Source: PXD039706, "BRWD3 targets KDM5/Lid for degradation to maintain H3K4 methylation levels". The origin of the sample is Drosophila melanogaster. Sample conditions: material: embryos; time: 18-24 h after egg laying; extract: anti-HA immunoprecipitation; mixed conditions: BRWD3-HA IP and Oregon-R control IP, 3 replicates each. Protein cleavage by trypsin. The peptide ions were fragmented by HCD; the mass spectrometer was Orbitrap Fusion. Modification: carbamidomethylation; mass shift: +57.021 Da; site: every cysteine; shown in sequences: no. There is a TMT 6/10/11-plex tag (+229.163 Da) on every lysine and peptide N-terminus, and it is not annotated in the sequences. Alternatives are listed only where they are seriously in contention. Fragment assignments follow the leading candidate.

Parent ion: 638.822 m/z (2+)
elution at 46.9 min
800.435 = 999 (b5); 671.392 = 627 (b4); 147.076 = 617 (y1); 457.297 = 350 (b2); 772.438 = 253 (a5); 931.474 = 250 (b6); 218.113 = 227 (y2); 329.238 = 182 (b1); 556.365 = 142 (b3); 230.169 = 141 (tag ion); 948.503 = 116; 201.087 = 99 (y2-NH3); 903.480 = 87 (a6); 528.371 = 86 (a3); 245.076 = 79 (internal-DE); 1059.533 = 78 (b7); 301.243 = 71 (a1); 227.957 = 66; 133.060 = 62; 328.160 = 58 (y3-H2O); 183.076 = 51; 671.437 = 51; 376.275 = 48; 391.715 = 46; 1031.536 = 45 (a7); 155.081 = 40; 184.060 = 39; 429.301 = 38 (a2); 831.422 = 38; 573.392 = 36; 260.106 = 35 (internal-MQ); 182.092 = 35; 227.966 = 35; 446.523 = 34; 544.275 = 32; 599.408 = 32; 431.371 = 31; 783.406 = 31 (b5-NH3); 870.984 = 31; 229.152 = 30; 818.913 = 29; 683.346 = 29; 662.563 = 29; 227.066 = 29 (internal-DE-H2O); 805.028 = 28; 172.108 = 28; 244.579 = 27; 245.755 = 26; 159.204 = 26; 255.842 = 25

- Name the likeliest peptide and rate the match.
  #1 VQVDEMQAQ 99%

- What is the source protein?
  Myosin heavy chain, non-muscle (zip, Q99323), residues 1160 to 1168; it is shared, with other genes numbering 1.